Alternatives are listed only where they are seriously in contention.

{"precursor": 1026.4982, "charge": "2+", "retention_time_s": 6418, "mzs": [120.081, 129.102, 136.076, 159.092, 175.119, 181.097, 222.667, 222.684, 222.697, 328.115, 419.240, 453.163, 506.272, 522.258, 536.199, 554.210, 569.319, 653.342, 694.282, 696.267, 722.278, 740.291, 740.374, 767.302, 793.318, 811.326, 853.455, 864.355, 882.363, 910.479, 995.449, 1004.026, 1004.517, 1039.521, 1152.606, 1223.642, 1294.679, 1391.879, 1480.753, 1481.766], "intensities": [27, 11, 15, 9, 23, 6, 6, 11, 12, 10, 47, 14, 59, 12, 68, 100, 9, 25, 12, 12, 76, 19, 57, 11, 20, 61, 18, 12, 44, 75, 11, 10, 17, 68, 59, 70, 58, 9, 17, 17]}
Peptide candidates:
1. QPEDTWAALEGLSFSPFR with an M+1 precursor | 90%
Molecular formula: C94H135N23O29; Calculated mass: 2049.9796 Da; Intensity explained: 72%; Source protein: E3 ubiquitin-protein ligase RNF213 (RNF213, Q63HN8); Residues: 714-731; Neutral mass: 2050.982 Da (M+1 peak)
Ion assignments:
* 175.119 = y1
* 419.240 = y3
* 506.272 = y4
* 653.342 = y5
* 740.374 = y6
* 853.455 = y7
* 910.479 = y8
* 1039.521 = y9
* 1152.606 = y10
* 1223.642 = y11
* 1294.679 = y12
* 1480.753 = y13
* 453.163 = b4-NH3
* 554.210 = b5-NH3
* 740.291 = b6-NH3
* 811.326 = b7-NH3
* 882.363 = b8-NH3
* 995.449 = b9-NH3
* 120.081 = Imm-F
* 159.092 = Imm-W
* 1481.766 = y13 isotope

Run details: Taxon: Homo sapiens. Sample details: material: kidney tissue; method: LC-MS/MS, Q Exactive HF. The digestion used trypsin. Dissociation method: HCD.